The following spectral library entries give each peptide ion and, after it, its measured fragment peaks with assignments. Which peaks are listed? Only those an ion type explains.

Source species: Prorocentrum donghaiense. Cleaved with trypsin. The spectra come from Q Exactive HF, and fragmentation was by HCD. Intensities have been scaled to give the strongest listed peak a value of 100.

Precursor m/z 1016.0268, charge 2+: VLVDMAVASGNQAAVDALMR
<pre>
175.12 20 "y1"
185.16 27 "a2"
213.16 46 "b2"
247.07 9 "internal-DM"
302.15 15 "internal-MAV"
306.16 12 "y2"
318.11 27 "internal-DMA"
328.19 16 "internal-LVD"
346.14 17 "internal-VDM"
417.18 41 "internal-VDMA"
419.24 9 "y3"
427.25 17 "b4"
459.23 11 "internal-LVDM"
490.28 53 "y4"
605.31 22 "y5"
629.33 38 "b6"
704.38 13 "y6"
775.41 15 "y7"
846.45 18 "y8"
974.51 9 "y9"
1088.55 12 "y10"
1145.57 48 "y11"
1232.60 70 "y12"
1303.64 100 "y13"
1402.71 38 "y14"
1473.75 21 "y15"
</pre>
Match probability: 99%

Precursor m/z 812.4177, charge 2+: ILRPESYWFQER
<pre>
101.07 15 "Q immonium"
112.09 28 "R-NH3 immonium"
120.08 51 "F immonium"
136.08 18 "Y immonium"
157.11 13 "y1-H2O"
158.09 16 "y1-NH3"
175.12 100 "y1"
199.18 48 "a2"
227.10 14 "internal-PE"
227.17 27 "b2"
287.14 8 "y2-NH3"
383.28 81 "b3"
609.37 18 "b5"
1015.45 28 "y7"
1045.55 24 "b8"
1164.62 7 "a9"
1192.60 12 "b9"
1241.55 80 "y9"
1421.71 7 "a11"
1449.72 8 "b11"
</pre>
Match probability: 99%

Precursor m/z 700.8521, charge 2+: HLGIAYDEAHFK
<pre>
110.07 100 "H immonium"
120.08 4 "F immonium"
129.10 12 "y1-H2O"
130.09 4 "y1-NH3"
136.08 3 "Y immonium"
147.11 8 "y1"
171.11 4 "internal-LG"
223.15 57 "a2"
251.15 54 "b2"
285.13 6 "internal-HF"
290.16 8 "b3-H2O"
294.18 10 "y2"
308.17 8 "b3"
393.26 5 "a4"
421.26 6 "b4"
431.24 11 "y3"
502.27 6 "y4"
631.32 5 "y5"
909.41 3 "y7"
970.46 9 "b9"
980.45 7 "y8"
1150.55 19 "y10"
1263.62 5 "y11"
</pre>
Match probability: 99%

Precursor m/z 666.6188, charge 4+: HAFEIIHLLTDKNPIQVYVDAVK
<pre>
101.07 3 "Q immonium"
110.07 100 "H immonium"
120.08 6 "F immonium"
129.10 21 "y1-H2O"
130.09 13 "y1-NH3"
136.08 8 "Y immonium"
147.11 22 "y1"
181.11 12 "a2"
183.15 22 "internal-PI-CO"
200.14 2 "internal-QV-CO"
209.10 38 "b2"
211.14 7 "internal-PI"
228.13 5 "internal-QV"
246.18 3 "y2"
251.15 5 "internal-IH"
263.14 5 "internal-VY"
317.22 9 "y3"
338.16 4 "b3-H2O"
339.20 7 "internal-PIQ"
424.72 5 "b7 2+"
432.24 8 "y4"
449.20 5 "internal-YVDA"
485.21 8 "b4"
531.31 2 "y5"
598.30 14 "b5"
694.37 11 "y6"
711.38 20 "b6"
793.44 13 "y7"
848.44 5 "b7"
904.48 11 "y8-NH3"
921.50 22 "y8"
961.53 2 "b8"
1131.63 12 "y10"
1245.68 2 "y11"
</pre>
Match probability: 99%